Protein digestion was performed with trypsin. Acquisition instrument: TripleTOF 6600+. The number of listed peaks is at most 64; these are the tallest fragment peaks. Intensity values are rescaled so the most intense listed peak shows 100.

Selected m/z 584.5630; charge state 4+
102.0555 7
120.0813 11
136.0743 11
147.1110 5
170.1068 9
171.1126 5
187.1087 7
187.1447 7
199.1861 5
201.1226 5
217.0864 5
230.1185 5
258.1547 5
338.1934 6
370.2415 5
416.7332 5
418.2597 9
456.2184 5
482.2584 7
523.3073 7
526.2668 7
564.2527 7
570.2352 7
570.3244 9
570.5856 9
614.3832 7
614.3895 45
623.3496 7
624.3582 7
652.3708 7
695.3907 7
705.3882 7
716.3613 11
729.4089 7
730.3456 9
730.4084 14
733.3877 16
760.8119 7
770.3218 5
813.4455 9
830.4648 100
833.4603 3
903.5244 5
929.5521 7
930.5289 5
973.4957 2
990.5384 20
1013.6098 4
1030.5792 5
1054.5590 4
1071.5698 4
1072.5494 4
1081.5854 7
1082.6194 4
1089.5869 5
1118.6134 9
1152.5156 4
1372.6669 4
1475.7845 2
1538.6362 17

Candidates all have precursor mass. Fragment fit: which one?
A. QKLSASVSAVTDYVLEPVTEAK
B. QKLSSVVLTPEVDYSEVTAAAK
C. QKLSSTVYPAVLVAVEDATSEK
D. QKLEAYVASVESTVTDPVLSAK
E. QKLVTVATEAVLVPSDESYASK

The answer is QKLEAYVASVESTVTDPVLSAK, option D. For the b and y ions, the match counts are 2 for A, 2 for B, 3 for C, 12 for D and 2 for E.

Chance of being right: 0.99
Fragment annotation: 147.11 y1; 418.26 y4; 614.39 y6; 729.41 y7; 830.46 y8; 1030.58 y10; 370.24 b3; 570.32 b5; 733.39 b6; 416.73 b7++; 990.54 b9; 1089.59 b10; 201.12 y2-NH3; 813.45 y8-NH3; 482.26 b4-NH3; 716.36 b6-NH3; 973.50 b9-NH3; 1071.57 b10-H2O; 1072.55 b10-NH3; 705.39 a6; 171.11 int(VA); 187.11 int(SV); 102.06 immonium E; 136.07 immonium Y